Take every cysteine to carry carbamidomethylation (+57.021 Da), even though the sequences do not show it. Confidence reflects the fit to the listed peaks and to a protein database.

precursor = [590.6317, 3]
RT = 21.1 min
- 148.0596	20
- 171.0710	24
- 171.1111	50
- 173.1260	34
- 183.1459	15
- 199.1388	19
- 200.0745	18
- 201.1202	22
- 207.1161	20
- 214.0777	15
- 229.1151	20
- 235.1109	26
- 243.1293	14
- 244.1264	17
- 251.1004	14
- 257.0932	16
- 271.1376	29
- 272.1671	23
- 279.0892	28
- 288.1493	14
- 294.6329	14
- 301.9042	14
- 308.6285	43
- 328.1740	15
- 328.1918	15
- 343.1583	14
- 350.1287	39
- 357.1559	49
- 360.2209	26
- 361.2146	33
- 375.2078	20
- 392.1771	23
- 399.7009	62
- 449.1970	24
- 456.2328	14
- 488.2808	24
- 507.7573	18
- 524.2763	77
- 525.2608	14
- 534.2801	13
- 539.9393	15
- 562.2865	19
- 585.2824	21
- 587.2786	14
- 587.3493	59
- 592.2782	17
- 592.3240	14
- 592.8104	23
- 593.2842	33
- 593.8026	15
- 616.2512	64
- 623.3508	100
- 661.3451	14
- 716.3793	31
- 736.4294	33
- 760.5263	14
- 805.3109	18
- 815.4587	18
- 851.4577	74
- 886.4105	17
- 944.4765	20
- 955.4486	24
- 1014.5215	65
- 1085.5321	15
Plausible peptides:
1) TVHMM[Oxidation]PIEVEVQVNK: 0.70
2) TVHM[Oxidation]MPIEVEVQVNK: 0.30
The site of the modification is ambiguous.
Measured neutral mass: 1768.873 Da
Interpreted peaks under the best match: a2 at 173.1260, b2 at 201.1202, b4++ at 235.1109, y2-NH3 at 244.1264, b5++ at 308.6285, b6++ at 357.1559, y3 at 360.2209, y4 at 488.2808, y5 at 587.3493, b10++ at 592.2782, b5 at 616.2512, y6 at 716.3793, y7 at 815.4587, y8 at 944.4765, b8 at 955.4486

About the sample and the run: The study asks how the cyanotoxin microcystin-LR affects chronic kidney disease progression through the gut–kidney axis, using gut microbiome and gut host proteome profiling. Animals were in four groups: control, microcystin-LR exposure, adenine-induced kidney disease, and adenine plus microcystin-LR, with repeat injections per animal. Experimental condition: treatment: microcystin-LR. Digestion was done with trypsin.